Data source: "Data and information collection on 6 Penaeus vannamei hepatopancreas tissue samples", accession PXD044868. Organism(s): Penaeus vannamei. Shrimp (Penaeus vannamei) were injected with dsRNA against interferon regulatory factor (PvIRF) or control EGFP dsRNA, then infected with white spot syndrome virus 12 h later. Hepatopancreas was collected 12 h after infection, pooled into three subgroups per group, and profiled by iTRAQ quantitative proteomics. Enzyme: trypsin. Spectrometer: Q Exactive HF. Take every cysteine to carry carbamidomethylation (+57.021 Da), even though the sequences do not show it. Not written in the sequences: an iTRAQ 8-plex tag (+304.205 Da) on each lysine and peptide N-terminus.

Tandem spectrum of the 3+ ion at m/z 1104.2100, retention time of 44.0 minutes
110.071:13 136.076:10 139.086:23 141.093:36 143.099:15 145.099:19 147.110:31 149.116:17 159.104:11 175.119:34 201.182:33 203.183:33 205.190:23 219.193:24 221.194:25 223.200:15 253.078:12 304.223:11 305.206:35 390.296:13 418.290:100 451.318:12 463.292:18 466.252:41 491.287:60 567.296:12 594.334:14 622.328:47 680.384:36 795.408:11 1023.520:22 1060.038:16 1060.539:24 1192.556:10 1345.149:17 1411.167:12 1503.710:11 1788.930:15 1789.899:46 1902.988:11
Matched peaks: y1 (175.12) | y4 (466.25) | y5 (567.30) | y6 (680.38) | y7 (795.41) | y9 (1023.52) | y16 2+ (1060.04) | y22 2+ (1345.15) | b1 (491.29) | b2 (622.33) | b8 (1192.56) | a1 (463.29) | a2 (594.33) | imm. H (110.07) | y16 2+ iso1 (1060.54)
Rank 1: WMPAGETDGKETNFDVEDLTPGHR
Chance of being right: 90%
Modifications: only the fixed ones | Chemical formula: C130[13C]14H220N38[15N]2O47S | Calculated mass: 3309.6186 Da | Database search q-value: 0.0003 | From protein: Projectin (C7M84_009914, A0A423T5F8) | Observed mass: 3309.608 Da